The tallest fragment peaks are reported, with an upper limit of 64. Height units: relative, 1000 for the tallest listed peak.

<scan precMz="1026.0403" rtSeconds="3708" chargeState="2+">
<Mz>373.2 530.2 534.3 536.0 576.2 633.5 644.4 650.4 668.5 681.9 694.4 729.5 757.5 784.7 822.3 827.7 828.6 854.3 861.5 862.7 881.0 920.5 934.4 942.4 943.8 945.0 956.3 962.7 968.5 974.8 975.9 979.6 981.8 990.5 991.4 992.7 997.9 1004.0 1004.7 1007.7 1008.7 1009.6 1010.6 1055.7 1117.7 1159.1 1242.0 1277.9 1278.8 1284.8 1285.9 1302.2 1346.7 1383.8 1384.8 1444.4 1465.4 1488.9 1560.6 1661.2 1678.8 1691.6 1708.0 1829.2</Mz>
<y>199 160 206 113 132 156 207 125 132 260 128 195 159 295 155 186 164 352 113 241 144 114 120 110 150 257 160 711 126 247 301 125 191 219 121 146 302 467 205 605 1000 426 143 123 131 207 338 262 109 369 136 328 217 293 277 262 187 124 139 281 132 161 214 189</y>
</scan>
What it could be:
- ADGTPLIVNDEVAIQAAPTR, probability 0.90
PTMs: none
Chemical formula: C88H147N25O31
Theoretical neutral mass: 2050.0695 Da
Mass error: -1.7 ppm
Backbone bonds with an ion: 7 of 19
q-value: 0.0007
Stretches of unproven order: D2-T4, P5-I7, N9-D10, E11-V12, A13-A17, P18-R20
Annotation: y3 (373.2) | b7-H2O (650.4) | b7 (668.5) | y8 (827.7) | y16 2+ (854.3) | a10 (968.5) | b10-NH3 (979.6) | y19 2+ (990.5) | y10 (1055.7) | y12 (1284.8) | y12 isotope (1285.9) | y13 (1383.8) | y13 isotope (1384.8) | b17 (1678.8)

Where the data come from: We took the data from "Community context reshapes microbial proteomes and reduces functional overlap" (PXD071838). Digest: trypsin. Fragment ions were generated by CID. The fragment scans are low resolution (about ±0.5 m/z).